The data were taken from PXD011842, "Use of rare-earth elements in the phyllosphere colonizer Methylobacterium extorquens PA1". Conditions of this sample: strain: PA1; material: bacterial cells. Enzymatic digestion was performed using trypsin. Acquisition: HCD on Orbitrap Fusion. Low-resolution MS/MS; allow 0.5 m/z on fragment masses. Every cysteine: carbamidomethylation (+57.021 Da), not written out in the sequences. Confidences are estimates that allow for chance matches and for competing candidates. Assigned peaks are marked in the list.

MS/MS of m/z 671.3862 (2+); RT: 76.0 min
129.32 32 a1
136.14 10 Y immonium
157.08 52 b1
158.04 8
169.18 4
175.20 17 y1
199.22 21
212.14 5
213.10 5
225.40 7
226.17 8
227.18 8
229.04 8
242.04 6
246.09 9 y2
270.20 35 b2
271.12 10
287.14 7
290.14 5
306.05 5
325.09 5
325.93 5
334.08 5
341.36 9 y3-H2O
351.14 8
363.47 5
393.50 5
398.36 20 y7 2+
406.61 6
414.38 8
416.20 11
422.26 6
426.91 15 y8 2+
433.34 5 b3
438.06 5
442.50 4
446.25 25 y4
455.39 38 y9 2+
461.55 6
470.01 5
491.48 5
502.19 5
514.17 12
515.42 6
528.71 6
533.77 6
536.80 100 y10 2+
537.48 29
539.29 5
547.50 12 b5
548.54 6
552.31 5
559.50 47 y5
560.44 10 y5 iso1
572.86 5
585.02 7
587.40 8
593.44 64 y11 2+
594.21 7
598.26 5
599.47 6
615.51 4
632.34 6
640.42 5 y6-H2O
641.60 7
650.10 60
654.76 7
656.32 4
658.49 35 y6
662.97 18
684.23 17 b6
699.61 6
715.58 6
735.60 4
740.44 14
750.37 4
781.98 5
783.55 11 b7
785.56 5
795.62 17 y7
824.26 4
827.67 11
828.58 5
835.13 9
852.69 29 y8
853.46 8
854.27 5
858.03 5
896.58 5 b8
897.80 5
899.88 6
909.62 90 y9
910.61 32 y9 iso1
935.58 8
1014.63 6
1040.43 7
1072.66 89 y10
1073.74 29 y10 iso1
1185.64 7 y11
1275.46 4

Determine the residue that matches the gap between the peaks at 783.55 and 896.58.
Delta = 113.03; match: leucine or isoleucine (L/I) (residue mass 113.08).

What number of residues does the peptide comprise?
12 residues long.

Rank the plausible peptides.
1. [+43.0058]-LIYGGHVISLAR [90%]

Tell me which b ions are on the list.
b1, b2, b3, b5, b6, b7 and b8.